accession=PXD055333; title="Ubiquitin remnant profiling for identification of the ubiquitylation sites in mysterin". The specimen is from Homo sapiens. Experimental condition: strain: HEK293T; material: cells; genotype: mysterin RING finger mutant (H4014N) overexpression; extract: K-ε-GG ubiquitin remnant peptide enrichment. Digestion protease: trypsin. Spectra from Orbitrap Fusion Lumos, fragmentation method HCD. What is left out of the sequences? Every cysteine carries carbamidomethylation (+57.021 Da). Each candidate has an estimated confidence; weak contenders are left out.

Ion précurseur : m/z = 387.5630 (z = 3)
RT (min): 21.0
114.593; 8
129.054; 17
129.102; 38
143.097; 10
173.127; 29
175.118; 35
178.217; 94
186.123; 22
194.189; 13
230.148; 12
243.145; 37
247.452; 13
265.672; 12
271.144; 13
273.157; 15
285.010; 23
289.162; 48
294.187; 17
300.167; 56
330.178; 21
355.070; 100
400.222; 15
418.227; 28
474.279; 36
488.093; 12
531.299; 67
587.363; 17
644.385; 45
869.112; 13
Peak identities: [(175.118, "y1"), (289.162, "y2"), (531.299, "y3"), (644.385, "y4"), (230.148, "b2"), (418.227, "b4"), (400.222, "b4-H2O")]
Best candidate: KTSTVLK[GG]NR [99%]
PTMs: a diglycine remnant of ubiquitin on K7
Theoretical neutral mass: 1159.6673 Da
Matched intensity: 29%
Backbone bonds with an ion: 6 of 8
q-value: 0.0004
Residues the ladder does not order: K1-T2, S3-T4